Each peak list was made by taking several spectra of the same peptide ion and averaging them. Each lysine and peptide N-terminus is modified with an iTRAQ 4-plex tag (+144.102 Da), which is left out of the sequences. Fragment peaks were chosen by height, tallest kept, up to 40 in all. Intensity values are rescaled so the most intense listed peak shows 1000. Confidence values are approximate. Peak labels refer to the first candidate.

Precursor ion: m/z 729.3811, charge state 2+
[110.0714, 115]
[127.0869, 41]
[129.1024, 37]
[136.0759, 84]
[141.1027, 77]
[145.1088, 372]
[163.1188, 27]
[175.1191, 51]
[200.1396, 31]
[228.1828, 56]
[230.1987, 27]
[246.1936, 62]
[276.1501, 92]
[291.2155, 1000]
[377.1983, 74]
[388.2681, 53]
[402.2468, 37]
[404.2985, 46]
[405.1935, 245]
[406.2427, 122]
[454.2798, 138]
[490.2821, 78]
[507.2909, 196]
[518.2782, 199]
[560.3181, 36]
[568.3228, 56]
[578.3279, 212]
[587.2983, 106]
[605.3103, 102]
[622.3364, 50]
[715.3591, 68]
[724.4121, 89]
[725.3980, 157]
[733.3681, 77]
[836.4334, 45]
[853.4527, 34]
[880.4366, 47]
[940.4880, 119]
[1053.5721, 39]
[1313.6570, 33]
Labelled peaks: y1 291.2155, y2 406.2427, y3 507.2909, y4 578.3279, y5 725.3980, y6 853.4527, y7 940.4880, y8 1053.5721, b1 276.1501, b2 405.1935, b3 518.2782, b4 605.3103, b5 733.3681, b6 880.4366, y4-H2O 560.3181, y6-NH3 836.4334, b4-H2O 587.2983, b5-H2O 715.3591, a2 377.1983, a3 490.2821, tag ion 145.1088
Call: MELSQFATDK
Confidence: 99%
Mods: only the fixed ones; Formula: C58[13C]6H104N14[15N]2O20S; Share of listed intensity explained: 76%; Bond coverage: 9 of 9; Order not fixed by the main ion series: none

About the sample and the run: Material from Plasmodium falciparum was analysed. Peptides were fragmented with HCD.